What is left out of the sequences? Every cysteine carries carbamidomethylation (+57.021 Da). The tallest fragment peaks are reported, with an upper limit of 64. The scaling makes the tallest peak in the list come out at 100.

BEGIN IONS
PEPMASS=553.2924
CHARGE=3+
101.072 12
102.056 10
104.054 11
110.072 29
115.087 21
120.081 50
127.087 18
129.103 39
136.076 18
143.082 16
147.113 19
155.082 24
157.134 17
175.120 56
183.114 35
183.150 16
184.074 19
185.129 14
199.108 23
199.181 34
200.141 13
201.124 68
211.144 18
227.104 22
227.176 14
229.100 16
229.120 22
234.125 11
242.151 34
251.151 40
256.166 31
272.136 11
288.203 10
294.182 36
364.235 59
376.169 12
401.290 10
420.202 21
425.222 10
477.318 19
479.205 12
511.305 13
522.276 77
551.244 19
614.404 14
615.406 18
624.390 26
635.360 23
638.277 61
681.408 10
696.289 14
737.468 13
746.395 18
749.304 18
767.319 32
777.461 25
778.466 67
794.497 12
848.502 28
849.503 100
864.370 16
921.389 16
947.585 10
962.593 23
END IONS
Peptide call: LHLIFIGPESMMNR [confident]
Elemental formula: C74H120N20O19S2; Calculated mass: 1656.8480 Da; Error: +4.4 ppm; Share of listed intensity explained: 33%; Order not fixed by the main ion series: L1-H2, M12-N13
Interpreted peaks: immonium E at 102.06 | immonium M at 104.05 | immonium H at 110.07 | immonium F at 120.08 | y1 at 175.12 | b2 at 251.15 | y2-NH3 at 272.14 | b3 at 364.24 | y3 at 420.20 | b4 at 477.32 | HLIF internal at 511.31 | y4 at 551.24 | b5 at 624.39 | y5 at 638.28 | b6 at 737.47 | y6-H2O at 749.30 | y6 at 767.32 | b7 at 794.50 | y7 at 864.37 | y8 at 921.39

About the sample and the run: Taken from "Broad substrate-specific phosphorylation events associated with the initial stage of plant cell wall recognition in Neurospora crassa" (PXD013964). Sample organism: Neurospora crassa. The sample: strain: FGSC 2489; genotype: wild type; medium: Vogel's salts, pre-grown on 2% sucrose; treatment: D-xylose; dose: 2 mM; time: 2 minute. Protein cleavage by trypsin. Tandem mass spectra were obtained on Q Exactive.